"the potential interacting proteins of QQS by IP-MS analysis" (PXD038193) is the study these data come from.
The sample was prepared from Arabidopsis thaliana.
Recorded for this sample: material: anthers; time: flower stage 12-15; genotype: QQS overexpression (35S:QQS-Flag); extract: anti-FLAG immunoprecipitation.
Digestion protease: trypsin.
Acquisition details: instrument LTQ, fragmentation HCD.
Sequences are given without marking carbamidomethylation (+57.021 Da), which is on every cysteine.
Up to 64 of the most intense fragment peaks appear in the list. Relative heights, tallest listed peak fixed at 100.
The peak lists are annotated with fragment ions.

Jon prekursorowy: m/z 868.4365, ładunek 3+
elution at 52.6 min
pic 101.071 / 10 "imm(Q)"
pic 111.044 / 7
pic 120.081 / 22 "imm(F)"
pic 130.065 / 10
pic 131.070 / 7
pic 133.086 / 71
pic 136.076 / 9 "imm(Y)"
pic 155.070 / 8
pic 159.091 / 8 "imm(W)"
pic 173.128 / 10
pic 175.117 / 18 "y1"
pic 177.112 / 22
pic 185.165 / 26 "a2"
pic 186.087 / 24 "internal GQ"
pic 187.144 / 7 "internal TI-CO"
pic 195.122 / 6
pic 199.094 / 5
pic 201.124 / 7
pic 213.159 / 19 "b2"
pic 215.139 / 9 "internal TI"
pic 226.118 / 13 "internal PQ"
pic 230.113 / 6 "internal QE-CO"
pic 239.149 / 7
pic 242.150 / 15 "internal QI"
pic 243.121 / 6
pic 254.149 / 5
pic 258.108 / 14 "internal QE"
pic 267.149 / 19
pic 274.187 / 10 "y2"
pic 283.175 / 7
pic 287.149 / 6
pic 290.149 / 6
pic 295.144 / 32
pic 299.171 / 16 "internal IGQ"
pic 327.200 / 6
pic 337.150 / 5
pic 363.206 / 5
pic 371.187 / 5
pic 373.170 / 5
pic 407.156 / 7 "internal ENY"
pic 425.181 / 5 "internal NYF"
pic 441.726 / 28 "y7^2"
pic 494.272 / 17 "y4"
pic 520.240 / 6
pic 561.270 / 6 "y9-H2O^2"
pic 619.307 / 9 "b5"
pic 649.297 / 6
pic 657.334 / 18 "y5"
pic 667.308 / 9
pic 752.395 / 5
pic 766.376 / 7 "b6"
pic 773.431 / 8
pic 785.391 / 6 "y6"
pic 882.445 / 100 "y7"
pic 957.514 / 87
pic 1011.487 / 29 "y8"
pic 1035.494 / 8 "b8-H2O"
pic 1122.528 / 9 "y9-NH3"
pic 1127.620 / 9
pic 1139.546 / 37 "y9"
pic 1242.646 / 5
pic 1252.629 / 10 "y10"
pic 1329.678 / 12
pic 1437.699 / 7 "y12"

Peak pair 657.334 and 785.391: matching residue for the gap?
The residue mass of glutamine (Q) is 128.059, which matches the gap of 128.057.

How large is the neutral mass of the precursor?
Subtract 1.00728 from the m/z and multiply the result by 3: 2602.288 Da.

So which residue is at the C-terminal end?
Arginine, symbol R.

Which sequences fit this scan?
IVENYFWTIGQIQEPQYGYVR [99%]

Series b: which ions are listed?
b2, b5 and b6.